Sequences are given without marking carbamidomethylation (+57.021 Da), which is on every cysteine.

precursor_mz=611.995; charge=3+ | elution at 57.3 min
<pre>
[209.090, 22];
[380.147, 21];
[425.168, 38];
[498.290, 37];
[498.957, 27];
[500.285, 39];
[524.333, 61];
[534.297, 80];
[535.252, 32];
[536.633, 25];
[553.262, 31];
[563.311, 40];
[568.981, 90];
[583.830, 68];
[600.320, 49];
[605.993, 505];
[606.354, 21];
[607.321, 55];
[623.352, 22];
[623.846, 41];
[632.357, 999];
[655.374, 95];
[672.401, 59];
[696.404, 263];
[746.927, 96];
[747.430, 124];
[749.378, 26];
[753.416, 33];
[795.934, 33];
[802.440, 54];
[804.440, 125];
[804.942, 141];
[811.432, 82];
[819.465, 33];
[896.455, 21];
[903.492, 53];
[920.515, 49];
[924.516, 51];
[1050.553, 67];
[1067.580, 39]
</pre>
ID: EPDSKPIFTFMLRPR
Posterior probability: 90%
Close rivals: none close
Mods: none
Calculated mass: 1832.9607 Da
Bonds covered: 7 of 14
Residues the ladder does not order: S4-I7, M11-R15
Assigned peaks: y5 (672.401); y6 +F (819.465); y7 +T (920.515); y8 +F (1067.580); y8^2 (534.297); y12^2 (746.927); y12^3 (498.290); y13^2 +D (804.440); y13^3 (536.633); y14^3 +P (568.981); y4-NH3 (524.333); y5-NH3 (655.374); y6-NH3 (802.440); y7-NH3 (903.492); y8-NH3 (1050.553); y13-NH3^2 (795.934); b2-H2O (209.090); b7-H2O (749.378); b8-H2O (896.455); p-H2O^3 (605.993); y12^2+i (747.430); y13^2+i (804.942)

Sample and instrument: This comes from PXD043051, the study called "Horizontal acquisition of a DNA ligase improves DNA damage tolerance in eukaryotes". Sample organism: Adineta vaga. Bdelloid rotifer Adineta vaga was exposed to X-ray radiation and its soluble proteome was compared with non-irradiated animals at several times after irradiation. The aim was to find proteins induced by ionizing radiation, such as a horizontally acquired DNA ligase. Soluble protein extraction by Dounce lysis, dialysis, FASP tryptic digestion, nanoUHPLC (C18 25 cm) on timsTOF Pro (Bruker) nanoLC-MS/MS. The sample: material: whole animal soluble protein extract. The enzyme used for digestion was trypsin. The spectra were recorded on timsTOF Pro.